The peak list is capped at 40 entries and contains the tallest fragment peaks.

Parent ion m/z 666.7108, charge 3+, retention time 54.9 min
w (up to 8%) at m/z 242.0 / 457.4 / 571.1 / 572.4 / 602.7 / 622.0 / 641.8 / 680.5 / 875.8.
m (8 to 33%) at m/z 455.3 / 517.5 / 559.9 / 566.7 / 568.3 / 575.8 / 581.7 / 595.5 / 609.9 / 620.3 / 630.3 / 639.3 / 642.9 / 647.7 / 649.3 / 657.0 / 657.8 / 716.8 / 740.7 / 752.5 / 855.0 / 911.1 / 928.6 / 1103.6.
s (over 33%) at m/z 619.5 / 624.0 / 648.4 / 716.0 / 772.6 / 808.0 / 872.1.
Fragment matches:
772.6  y14++
808.0  y15++
716.0  y13++
619.5  y17+++
872.1  y16++
624.0  y11++
568.3  b6
928.6  y17++
455.3  b5
639.3  b7
559.9  y10++
581.7  y16+++
752.5  b8
680.5  y12++
Putative IDs: {"AALQAIALQLNDVVGSMKR": 0.90}
PTMs: none | Elemental formula: C86H152N26O26S | Error: +0.7 ppm | Backbone bonds with an ion: 8 of 18 | From protein: Glycerol kinase, glycosomal (GK, Q9NJP9) | Residues: 390-408 | Measured neutral mass: 1997.111 Da | Order not fixed by the main ion series: L10-R19

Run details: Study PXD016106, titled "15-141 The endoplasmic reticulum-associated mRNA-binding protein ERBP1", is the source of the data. This sample is of Trypanosoma brucei origin. Sample details: material: bloodstream-form cells, affinity-purified protein complexes; extract: tandem affinity purification eluate. enzyme=trypsin. Instrument and fragmentation method: LTQ Orbitrap, CID. Fragment m/z values are accurate only to about 0.5.